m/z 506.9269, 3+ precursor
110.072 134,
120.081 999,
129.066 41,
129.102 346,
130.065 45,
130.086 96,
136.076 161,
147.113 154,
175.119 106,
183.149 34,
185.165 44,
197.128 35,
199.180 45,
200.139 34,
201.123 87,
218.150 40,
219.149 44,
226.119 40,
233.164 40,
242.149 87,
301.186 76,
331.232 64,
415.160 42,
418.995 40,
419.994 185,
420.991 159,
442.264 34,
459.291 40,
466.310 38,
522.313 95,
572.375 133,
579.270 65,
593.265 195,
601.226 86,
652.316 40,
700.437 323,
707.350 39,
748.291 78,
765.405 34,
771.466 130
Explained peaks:
- y1 +K, 147.113
- y2 +A, 218.150
- y3 +L, 331.232
- y4 +Q, 459.291
- y5 +L, 572.375
- y7 +GA, 700.437
- y8 +A, 771.466
- b3 +GPA, 226.119
- b6 +MDE, 601.226
- b7 +F, 748.291
- y1-H2O, 129.102
- y1-NH3, 130.086
- y2-H2O, 200.139
- y2-NH3, 201.123
- y4-NH3, 442.264
- internal AG, 129.066
- internal LQ, 242.149
- immonium F, 120.081
Best candidate: GPAMDEFAGALQLAK
Estimated probability: 99%
Mass error: +2.7 ppm
Intensity explained: 62%
Bond coverage: 9 of 14
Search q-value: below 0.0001

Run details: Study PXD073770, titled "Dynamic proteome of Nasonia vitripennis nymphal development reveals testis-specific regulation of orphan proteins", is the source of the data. Source organism: Nasonia vitripennis. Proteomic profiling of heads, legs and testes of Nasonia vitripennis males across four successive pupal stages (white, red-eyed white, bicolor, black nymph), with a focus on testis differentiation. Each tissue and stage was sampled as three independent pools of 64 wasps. The digest was prepared with trypsin. MS used: Q Exactive HF.